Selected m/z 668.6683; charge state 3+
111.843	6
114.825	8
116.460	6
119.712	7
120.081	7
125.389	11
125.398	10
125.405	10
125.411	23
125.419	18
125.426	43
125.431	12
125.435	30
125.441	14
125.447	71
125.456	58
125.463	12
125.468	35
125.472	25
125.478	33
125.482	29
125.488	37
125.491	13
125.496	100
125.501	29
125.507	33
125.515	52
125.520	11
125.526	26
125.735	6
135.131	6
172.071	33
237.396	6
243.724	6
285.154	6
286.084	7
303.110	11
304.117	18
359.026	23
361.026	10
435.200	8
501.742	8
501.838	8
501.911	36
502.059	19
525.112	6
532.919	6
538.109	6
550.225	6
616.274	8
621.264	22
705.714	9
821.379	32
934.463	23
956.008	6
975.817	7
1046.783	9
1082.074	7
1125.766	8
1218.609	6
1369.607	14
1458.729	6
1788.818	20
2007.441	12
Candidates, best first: {"(carb)-QMAEIAVNAVLTVADMER": "very likely"}
PTMs: carbamylation on the N-terminus | Matched intensity: 13% | Backbone bonds with an ion: 9 of 17 | Source protein: T-complex protein 1 subunit epsilon (CCT5, P48643) | Location: 184-201 | Protein's organism: Homo sapiens | Order not fixed by the main ion series: A3-I5, A6-V7, N8-V10, T12-V13, M16-R18
Peak labels:
m/z 172.071: b_1+
m/z 286.084: b_2-NH3+
m/z 303.110: b_2+
m/z 435.200: y_3+
m/z 550.225: y_4+
m/z 616.274: b_5+
m/z 621.264: y_5+
m/z 821.379: y_7+
m/z 934.463: y_8+
m/z 1218.609: y_11+

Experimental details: Sample source (organism): Homo sapiens. Experimental condition: material: Burkitt lymphoma cells; extract: whole proteome; method: Q Exactive LC-MS/MS. Protease: trypsin. Fragmentation | HCD.